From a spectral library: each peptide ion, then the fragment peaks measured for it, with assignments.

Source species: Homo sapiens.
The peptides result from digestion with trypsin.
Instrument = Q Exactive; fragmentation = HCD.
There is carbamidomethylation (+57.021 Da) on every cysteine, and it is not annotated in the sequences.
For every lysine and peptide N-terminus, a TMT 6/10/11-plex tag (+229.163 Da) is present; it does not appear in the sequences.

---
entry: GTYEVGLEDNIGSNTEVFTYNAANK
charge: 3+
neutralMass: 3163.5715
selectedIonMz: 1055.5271
moz: [120.0813, 136.0760, 138.0553, 168.0657, 171.1130, 198.0878, 204.0874, 216.0983, 230.1706, 231.0979, 237.1236, 248.1814, 278.1136, 285.1196, 341.1092, 342.1421, 345.1980, 349.1514, 359.1205, 360.1522, 360.2448, 376.2765, 388.2404, 415.1833, 418.7226, 471.1845, 490.3196, 523.3091, 551.3042, 561.3571, 573.3099, 632.3943, 652.3517, 679.3443, 680.3466, 710.8618, 729.4095, 746.4378, 751.4236, 779.4158, 836.4369, 838.9481, 892.4749, 909.5018, 921.5247, 949.5213, 993.5256, 1010.5490, 1078.5627, 1104.5900, 1140.6008, 1157.6179, 1193.5903, 1239.6639, 1256.6863, 1270.1375, 1279.6365, 1289.6196, 1307.6335, 1385.7229, 1392.7245, 1420.7191, 1477.7488, 2821.9705]
intensity: [82, 86, 216, 72, 73, 68, 81, 178, 809, 89, 68, 73, 59, 61, 77, 111, 94, 75, 59, 66, 63, 432, 151, 61, 110, 73, 590, 66, 247, 713, 107, 471, 180, 67, 1000, 134, 74, 559, 153, 831, 886, 140, 80, 425, 173, 552, 78, 470, 354, 74, 81, 507, 513, 58, 189, 79, 103, 83, 706, 91, 134, 357, 129, 64]
ann: ["immonium F", "immonium Y", null, null, "int. GL", "int. NT-H2O", null, "int. NT", "cleaved tag", "int. TE", null, null, "int. YN", null, "int. EDN-H2O", null, null, "int. YNA", "int. EDN", "int. GSNT", "a2", "y1", "b2", "int. GLED", null, null, "y2", "a3", "b3", "y3", null, "y4", "a4", null, "b4", null, "y5-NH3", "y5", "a5", "b5", "b6", null, "y6-NH3", "y6", "a7", "b7", "y7-NH3", "y7", "b8", null, "y8-NH3", "y8", "b9", "y9-NH3", "y9", null, "a10", "b10-H2O", "b10", "y10", "a11", "b11", "b12", null]
Probability correct: 99%

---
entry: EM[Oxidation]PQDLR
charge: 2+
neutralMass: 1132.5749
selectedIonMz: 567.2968
moz: [156.1129, 158.0924, 173.1495, 175.1189, 181.0610, 188.1596, 198.0869, 216.0974, 226.1185, 230.1700, 241.0815, 241.0932, 248.1798, 271.1762, 273.2115, 278.6665, 288.2028, 310.6667, 324.1186, 328.1130, 331.2178, 341.1455, 345.1418, 359.2120, 375.2701, 376.2759, 385.2256, 391.1477, 408.7641, 414.2551, 442.2502, 458.2423, 477.3236, 488.7826, 492.2754, 503.3116, 506.2477, 535.2955, 546.7528, 548.3589, 558.8331, 585.2997, 611.3151, 626.3248, 628.3404, 639.3669, 639.4213, 641.8447, 645.4136, 667.3599, 696.3494, 711.3751, 746.4594, 765.3687, 782.3884, 846.3856, 911.4549, 912.4545, 915.4630, 916.4805]
intensity: [24, 48, 10, 234, 14, 11, 15, 46, 13, 230, 10, 22, 78, 60, 22, 13, 1000, 13, 13, 14, 156, 41, 15, 140, 11, 79, 11, 10, 12, 15, 117, 13, 43, 14, 40, 16, 37, 433, 13, 18, 36, 16, 15, 40, 20, 14, 11, 12, 168, 51, 17, 70, 14, 12, 495, 52, 19, 77, 50, 12]
ann: [null, "y1-NH3", null, "y1", null, null, null, null, "int. PQ", "cleaved tag", null, null, null, "y2-NH3", null, null, "y2", null, null, null, "a1", "int. PQD", null, "b1", null, null, null, null, null, null, "b2-CH4SO", null, null, null, null, null, "b2", "prec-CH4SO^2+", null, null, null, null, "y5-NH3", null, "y5", null, null, null, null, "b4-CH4SO", null, "y6-CH4SO", null, null, "b5-CH4SO", "b5", null, null, null, null]
Probability correct: 90%

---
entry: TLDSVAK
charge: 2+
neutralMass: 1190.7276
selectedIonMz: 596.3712
moz: [133.0428, 136.0759, 158.0924, 167.0549, 173.1494, 175.1187, 176.1595, 186.1527, 187.1439, 188.1598, 230.1700, 248.1801, 260.1343, 285.0100, 286.0107, 287.0065, 287.1913, 303.2230, 316.1625, 331.2179, 356.0701, 357.0665, 363.2066, 376.2756, 390.2013, 404.2262, 407.2273, 416.3062, 418.6921, 444.3016, 447.3134, 461.3271, 477.3229, 487.3467, 518.2603, 519.2558, 539.2575, 541.3210, 546.3817, 548.3577, 559.3285, 587.2828, 587.3647, 633.4135, 646.3616, 652.2957, 678.2881, 680.2906, 717.4361, 727.3361, 727.4156, 733.3823, 735.3924, 745.4301, 748.4408, 781.2297, 816.4631, 834.4755, 861.5221, 962.5740, 1016.5982, 1019.6008, 1033.6128, 1034.6090]
intensity: [29, 37, 32, 34, 51, 128, 128, 31, 81, 113, 1000, 181, 89, 30, 46, 29, 100, 205, 25, 358, 27, 35, 30, 475, 102, 164, 103, 31, 51, 129, 391, 25, 122, 32, 113, 180, 45, 28, 89, 34, 738, 27, 117, 586, 322, 30, 38, 92, 128, 34, 51, 46, 33, 231, 270, 27, 173, 42, 213, 102, 80, 100, 319, 513]
ann: [null, null, null, null, null, null, null, null, null, null, "cleaved tag", null, null, null, null, null, null, "a1", null, "b1", null, null, null, "y1", null, null, null, "a2", null, "b2", "y2", null, null, null, null, null, null, "b3-H2O", "y3", null, "b3", null, "prec-H2O^2+", "y4", "b4", null, null, null, "a5", null, "b5-H2O", null, null, "b5", "y5", null, "b6", null, "y6", null, null, null, null, null]
Probability correct: 99%

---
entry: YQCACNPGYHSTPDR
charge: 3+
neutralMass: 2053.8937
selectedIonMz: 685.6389
moz: [133.0427, 136.0754, 155.0816, 167.0550, 175.1187, 225.0979, 230.1702, 230.1798, 239.0942, 248.1800, 261.1503, 269.6623, 295.6591, 299.0608, 331.1786, 341.1642, 355.0694, 356.0678, 356.6708, 359.0279, 361.0267, 370.1711, 376.2753, 387.1982, 393.2323, 410.2592, 433.2973, 455.2037, 471.2197, 488.2455, 515.2359, 521.2914, 531.2556, 537.0155, 538.3199, 546.3447, 547.3135, 575.2786, 582.2441, 590.3146, 653.3289, 681.3220, 712.3362, 724.3600, 752.3565, 848.5879, 866.8932, 875.4000, 884.3970, 912.3882, 932.4224, 941.3256, 943.4164, 981.4146, 998.4367, 1026.4331, 1029.4738, 1157.6509, 1222.0742, 1396.8407, 1482.0598, 1511.9509, 1712.4600, 1742.6683]
intensity: [274, 128, 116, 129, 651, 108, 680, 90, 151, 91, 109, 96, 82, 102, 126, 103, 358, 86, 157, 1000, 93, 164, 125, 167, 377, 83, 78, 79, 76, 131, 92, 681, 94, 75, 81, 73, 85, 675, 90, 400, 90, 629, 375, 103, 562, 92, 84, 279, 156, 265, 268, 89, 92, 84, 131, 457, 417, 80, 89, 90, 86, 96, 113, 105]
ann: ["immonium C(cam)", "immonium Y", "int. PG", null, "y1", "int. HS", "cleaved tag", null, null, null, null, null, null, null, null, null, null, null, "y6^2+", null, null, "y3-NH3", null, "y3", "b1", null, null, "int. PGYH", "y4-NH3", "y4", "y9^2+", "b2", null, null, null, null, null, "y5", null, null, "a3", "b3", "y6", "a4", "b4", null, null, "y7", "a5", "b5", "y8", null, null, null, "a6", "b6", "y9", null, null, null, null, null, null, null]
Probability correct: 99%

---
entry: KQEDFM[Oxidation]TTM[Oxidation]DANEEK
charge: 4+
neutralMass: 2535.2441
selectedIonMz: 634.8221
moz: [120.0807, 185.0919, 188.1597, 225.0868, 230.1700, 248.1802, 255.1448, 273.2122, 280.2200, 282.1082, 301.2074, 352.1972, 372.2434, 376.2753, 422.7677, 466.2839, 479.7803, 480.2815, 487.3080, 491.9411, 497.9456, 500.6131, 505.3186, 515.2757, 522.2781, 524.6074, 530.6091, 535.3077, 538.9555, 539.8182, 544.9589, 546.2782, 553.8157, 566.2937, 566.6264, 575.6229, 581.3375, 595.3339, 605.3445, 616.3521, 623.8486, 627.3318, 636.8522, 645.8574, 664.3519, 668.8533, 669.3530, 677.8582, 687.8790, 704.8949, 731.3739, 746.9152, 748.4042, 795.4147, 802.4276, 819.4401, 893.4240, 897.4545, 911.4341, 968.4932, 1039.5238, 1110.5630, 1111.5625, 1113.5714]
intensity: [71, 96, 72, 71, 887, 204, 77, 79, 96, 78, 174, 109, 147, 1000, 100, 78, 83, 941, 127, 142, 147, 194, 476, 95, 107, 78, 165, 81, 75, 379, 268, 95, 536, 87, 99, 75, 105, 309, 125, 148, 73, 199, 135, 198, 113, 78, 84, 117, 87, 72, 142, 93, 505, 75, 72, 80, 198, 97, 72, 115, 95, 164, 412, 275]
ann: ["immonium F", null, null, null, "cleaved tag", null, null, null, null, null, null, null, null, "y1", "b3^2+", null, null, "b4^2+", "y2-H2O", null, null, null, "y2", null, null, null, null, null, null, null, null, null, "b5^2+", null, null, null, null, null, null, "y3-H2O", null, "b6^2+", null, null, null, "b7-H2O^2+", "b7-H2O^2+ M+1", "b7^2+", null, null, "y4-NH3", null, "y4", null, null, "y5", null, null, null, null, null, null, null, null]
Probability correct: 90%

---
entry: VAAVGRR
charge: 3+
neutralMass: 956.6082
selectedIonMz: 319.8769
moz: [120.0809, 143.1180, 157.1082, 158.0922, 170.1202, 171.1124, 172.1162, 175.1189, 175.1564, 176.1597, 186.1526, 188.1593, 197.1036, 230.1702, 232.1405, 234.6417, 236.1499, 236.8291, 244.1581, 245.1811, 246.1652, 247.1968, 248.1806, 259.2421, 260.2451, 263.1913, 272.1713, 272.1913, 273.6857, 285.7101, 289.2064, 299.6927, 301.2439, 315.1949, 316.2303, 325.6952, 329.2382, 331.2173, 351.7478, 357.2064, 359.2117, 364.7306, 365.2376, 366.7300, 371.2145, 376.2763, 378.2592, 384.7121, 385.2548, 388.2414, 394.7249, 400.2493, 400.2754, 400.7489, 401.2605, 443.3164, 470.2855, 471.3122, 473.2819, 483.7885, 541.3198, 569.3512, 612.3575, 644.3860]
intensity: [218, 54, 27, 84, 111, 25, 27, 554, 24, 39, 28, 118, 37, 1000, 35, 114, 27, 45, 28, 29, 48, 153, 941, 30, 35, 204, 52, 95, 33, 33, 35, 220, 50, 91, 47, 40, 229, 35, 25, 44, 53, 26, 30, 39, 182, 161, 28, 28, 28, 29, 25, 68, 311, 99, 32, 33, 75, 272, 90, 25, 104, 26, 88, 35]
ann: [null, null, "y1-H2O", "y1-NH3", null, null, null, "y1", null, null, null, null, null, "cleaved tag", null, null, null, null, "y4^2+", null, null, null, null, null, null, null, null, null, null, null, null, null, "a1", "y6^2+", null, null, "b1", "y2", null, null, null, null, null, null, "y3-NH3", null, null, null, null, "y3", null, null, "b2", null, null, "a3", "y4-NH3", "b3", null, null, "y5-NH3", null, "y6-NH3", null]
Probability correct: 99%